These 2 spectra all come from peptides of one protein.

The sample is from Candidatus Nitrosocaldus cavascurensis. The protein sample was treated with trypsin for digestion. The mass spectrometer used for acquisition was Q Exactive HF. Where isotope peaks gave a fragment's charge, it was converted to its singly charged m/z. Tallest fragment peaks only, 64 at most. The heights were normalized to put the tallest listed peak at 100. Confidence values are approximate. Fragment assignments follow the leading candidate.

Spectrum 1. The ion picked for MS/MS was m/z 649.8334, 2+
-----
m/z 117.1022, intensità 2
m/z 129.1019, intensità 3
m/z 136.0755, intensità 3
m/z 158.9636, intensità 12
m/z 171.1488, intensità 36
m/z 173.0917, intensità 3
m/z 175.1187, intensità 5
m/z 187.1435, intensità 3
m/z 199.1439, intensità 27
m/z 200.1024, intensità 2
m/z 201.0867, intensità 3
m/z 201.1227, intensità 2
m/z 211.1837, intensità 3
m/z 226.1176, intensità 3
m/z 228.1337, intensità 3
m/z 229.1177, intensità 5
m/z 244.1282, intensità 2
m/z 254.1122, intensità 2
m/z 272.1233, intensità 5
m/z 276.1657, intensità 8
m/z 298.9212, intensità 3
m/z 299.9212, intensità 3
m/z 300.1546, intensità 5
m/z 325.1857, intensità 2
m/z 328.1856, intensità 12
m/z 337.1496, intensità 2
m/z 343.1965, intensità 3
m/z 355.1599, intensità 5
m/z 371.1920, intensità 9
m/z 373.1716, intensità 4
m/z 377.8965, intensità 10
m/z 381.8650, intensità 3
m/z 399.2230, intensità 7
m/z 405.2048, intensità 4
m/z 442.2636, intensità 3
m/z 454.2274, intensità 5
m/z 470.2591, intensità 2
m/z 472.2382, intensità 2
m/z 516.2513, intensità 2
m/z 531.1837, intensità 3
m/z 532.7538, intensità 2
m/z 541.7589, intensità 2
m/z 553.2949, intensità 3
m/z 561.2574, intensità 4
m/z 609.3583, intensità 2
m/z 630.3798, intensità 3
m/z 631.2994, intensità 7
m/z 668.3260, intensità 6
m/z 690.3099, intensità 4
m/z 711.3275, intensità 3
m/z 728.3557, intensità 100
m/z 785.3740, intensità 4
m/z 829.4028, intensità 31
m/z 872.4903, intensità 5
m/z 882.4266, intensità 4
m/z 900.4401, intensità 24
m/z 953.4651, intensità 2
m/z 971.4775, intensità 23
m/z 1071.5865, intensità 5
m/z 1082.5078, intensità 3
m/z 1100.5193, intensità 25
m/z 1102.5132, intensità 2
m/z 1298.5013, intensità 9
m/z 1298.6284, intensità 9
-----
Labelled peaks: 728.3557 (y6+), 171.1488 (a2+), 829.4028 (y7+), 199.1439 (b2+), 1100.5193 (y10+), 900.4401 (y8+), 971.4775 (y9+), 328.1856 (b3+), 371.1920 (int VEAA), 276.1657 (y2+), 631.2994 (y5+), 399.2230 (b4+), 175.1187 (y1+), 229.1177 (int VE), 300.1546 (int VEA), 272.1233 (int EAA), 373.1716 (int EAAT), 405.2048 (y3+), 882.4266 (y8-H2O+), 553.2949 (b6-H2O+), 1082.5078 (y10-H2O+), 442.2636 (a5+), 711.3275 (y6-NH3+), 201.0867 (int EA), 173.0917 (int AT), 226.1176 (int AAT-H2O), 541.7589 (y10-H2O++), 470.2591 (b5+), 201.1227 (int VE-CO), 953.4651 (y9-H2O+), 254.1122 (int EAA-H2O), 244.1282 (int AAT)
Leading candidate: VVEAATPPEETR
ID confidence: 99%

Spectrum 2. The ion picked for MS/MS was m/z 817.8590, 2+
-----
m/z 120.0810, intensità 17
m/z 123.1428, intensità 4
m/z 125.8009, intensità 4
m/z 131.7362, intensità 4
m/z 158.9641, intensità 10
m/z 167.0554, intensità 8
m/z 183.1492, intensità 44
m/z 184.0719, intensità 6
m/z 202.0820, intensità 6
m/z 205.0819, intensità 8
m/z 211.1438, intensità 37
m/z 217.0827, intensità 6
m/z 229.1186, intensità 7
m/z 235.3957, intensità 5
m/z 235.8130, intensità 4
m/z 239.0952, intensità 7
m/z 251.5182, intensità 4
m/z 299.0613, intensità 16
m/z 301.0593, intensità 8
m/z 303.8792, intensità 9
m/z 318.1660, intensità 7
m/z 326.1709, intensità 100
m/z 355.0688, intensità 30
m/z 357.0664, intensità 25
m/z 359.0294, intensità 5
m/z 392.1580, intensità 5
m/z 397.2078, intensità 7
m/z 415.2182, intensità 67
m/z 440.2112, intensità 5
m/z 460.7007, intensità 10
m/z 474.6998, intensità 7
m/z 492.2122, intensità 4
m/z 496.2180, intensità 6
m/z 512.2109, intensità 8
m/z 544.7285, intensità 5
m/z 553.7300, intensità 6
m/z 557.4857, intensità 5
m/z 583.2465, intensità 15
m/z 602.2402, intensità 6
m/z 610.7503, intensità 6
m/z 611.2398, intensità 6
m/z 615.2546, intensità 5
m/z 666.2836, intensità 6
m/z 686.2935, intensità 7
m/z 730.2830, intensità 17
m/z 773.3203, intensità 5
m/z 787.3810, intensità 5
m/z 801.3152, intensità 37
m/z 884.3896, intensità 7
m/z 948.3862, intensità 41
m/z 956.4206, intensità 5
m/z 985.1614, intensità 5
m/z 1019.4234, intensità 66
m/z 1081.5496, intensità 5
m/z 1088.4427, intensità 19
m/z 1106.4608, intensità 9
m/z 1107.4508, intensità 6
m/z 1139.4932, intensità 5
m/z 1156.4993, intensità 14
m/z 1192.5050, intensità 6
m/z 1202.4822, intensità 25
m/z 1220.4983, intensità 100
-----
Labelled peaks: 1220.4983 (b12+), 326.1709 (int PLD), 415.2182 (y4+), 1019.4234 (b10+), 183.1492 (int PL-CO), 948.3862 (b9+), 211.1438 (int PL), 801.3152 (b8+), 1202.4822 (b12-H2O+), 1088.4427 (b11-H2O+), 120.0810 (immonium F), 730.2830 (b7+), 583.2465 (b6+), 1156.4993 (b12-CH4SO+), 1106.4608 (b11+), 205.0819 (y2+), 512.2109 (b5+), 318.1660 (y3+), 474.6998 (b9++), 397.2078 (y4-H2O+), 884.3896 (b9-CH4SO+), 229.1186 (int LD), 217.0827 (b2+), 610.7503 (b12++), 1192.5050 (a12+), 602.2402 (b12-NH3++), 553.7300 (b11++), 666.2836 (b7-CH4SO+), 202.0820 (int SN), 184.0719 (int SN-H2O), 440.2112 (int NPLD), 773.3203 (a8+), 544.7285 (b11-H2O++), 392.1580 (b8-H2O++)
Leading candidate: DTASHAM[Oxidation]AFASNPLDA
ID confidence: 99%

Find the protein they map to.
Cupredoxin (NCAV_1650, A0A2K5AT37).

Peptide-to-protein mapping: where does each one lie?
DTASHAMAFASNPLDA (84-99), VVEAATPPEETR (145-156).

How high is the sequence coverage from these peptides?
The peptides include 28 of the 313 residues of the protein (9%).